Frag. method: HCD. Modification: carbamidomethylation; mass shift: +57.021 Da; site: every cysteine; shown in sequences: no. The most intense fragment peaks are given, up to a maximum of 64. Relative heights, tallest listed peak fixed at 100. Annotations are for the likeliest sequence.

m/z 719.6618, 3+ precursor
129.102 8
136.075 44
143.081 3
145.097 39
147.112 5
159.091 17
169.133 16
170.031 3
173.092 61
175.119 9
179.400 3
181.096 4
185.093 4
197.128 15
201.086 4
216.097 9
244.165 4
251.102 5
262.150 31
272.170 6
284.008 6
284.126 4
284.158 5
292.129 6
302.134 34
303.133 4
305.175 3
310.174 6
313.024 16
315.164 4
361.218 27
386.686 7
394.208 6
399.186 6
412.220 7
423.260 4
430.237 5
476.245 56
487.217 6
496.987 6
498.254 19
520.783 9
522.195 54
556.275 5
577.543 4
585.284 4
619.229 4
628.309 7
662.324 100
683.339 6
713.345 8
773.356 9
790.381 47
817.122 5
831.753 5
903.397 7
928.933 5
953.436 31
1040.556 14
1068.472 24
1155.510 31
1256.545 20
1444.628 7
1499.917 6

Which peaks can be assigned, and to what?
| m/z | ion |
|---|---|
| 136.075 | Imm-Y |
| 145.097 | a(2) |
| 159.091 | Imm-W |
| 169.133 | internal PV-CO |
| 173.092 | b(2) |
| 175.119 | y(1) |
| 197.128 | internal PV |
| 201.086 | internal AE |
| 216.097 | internal SQ |
| 262.150 | y(2) |
| 284.126 | b(3)-H2O |
| 284.158 | internal PVS |
| 292.129 | internal YQ |
| 302.134 | b(3) |
| 315.164 | internal VSQ |
| 361.218 | y(3) |
| 386.686 | y(6)-H2O++ |
| 399.186 | b(4) |
| 412.220 | internal PVSQ |
| 476.245 | y(4) |
| 498.254 | b(5) |
| 585.284 | b(6) |
| 662.324 | y(5) |
| 713.345 | b(7) |
| 773.356 | y(6)-NH3 |
| 790.381 | y(6) |
| 953.436 | y(7) |
| 1068.472 | y(8) |
| 1155.510 | y(9) |
| 1256.545 | y(10) |
| 1444.628 | y(12) |

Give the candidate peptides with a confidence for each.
{"TAEPVSQSTTSDYQWDVSR": 0.99}